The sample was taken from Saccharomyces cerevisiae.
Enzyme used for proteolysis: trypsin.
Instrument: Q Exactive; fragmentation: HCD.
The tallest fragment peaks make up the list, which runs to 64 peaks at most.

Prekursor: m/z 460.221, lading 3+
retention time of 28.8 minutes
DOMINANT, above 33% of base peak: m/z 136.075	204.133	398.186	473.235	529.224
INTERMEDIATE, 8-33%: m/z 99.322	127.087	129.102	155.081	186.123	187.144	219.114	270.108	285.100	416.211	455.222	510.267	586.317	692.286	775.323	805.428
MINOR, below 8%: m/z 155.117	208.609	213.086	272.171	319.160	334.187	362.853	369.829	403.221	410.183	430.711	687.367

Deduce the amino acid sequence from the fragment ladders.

The precursor has m/z 460.221 and charge 3+, which gives a neutral mass of 1377.641 Da.

y ladder as read from the C-terminus, with water plus a proton (19.018) as the base:
y2 204.133: +185.115 = a gap that could be G + K
y3 319.160: +115.027 = D
y4 416.211: +97.051 = P
y5 473.235: +57.024 = G
y6 586.317: +113.082 = L/I
y7 687.367: +101.050 = T
The whole peptide (MH+) lies 691.28 above the last y ion, matching an unassigned stretch

b ladder as read from the N-terminus, with a proton (1.007) as the base:
b2 285.100: +284.093 = a gap that could be H + M(+15.99)
b3 398.186: +113.086 = L/I
b4 529.224: +131.038 = M
b5 692.286: +163.062 = Y

That gives {284.093}LMYTLGPD{185.115}; these steps do not settle the rest. L is written for L/I.

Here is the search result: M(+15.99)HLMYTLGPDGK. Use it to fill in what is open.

The gap of 284.093 is M(+15.99)H, calculated 284.094.
The gap of 185.115 is GK, calculated 185.116.
Whole peptide: calculated 1377.642 Da, measured 1377.641.

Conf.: 0.99
What each peak is:
127.087 → int(GP-CO)
129.102 → y1-H2O
136.075 → imm(Y)
155.081 → int(GP)
186.123 → y2-H2O
204.133 → y2
208.609 → y4 2+
213.086 → int(PD)
270.108 → int(GPD)
285.100 → b2
319.160 → y3
334.187 → b3-CH4SO
398.186 → b3
416.211 → y4
455.222 → y5-H2O
473.235 → y5
529.224 → b4
586.317 → y6
687.367 → y7
692.286 → b5
775.323 → b6-H2O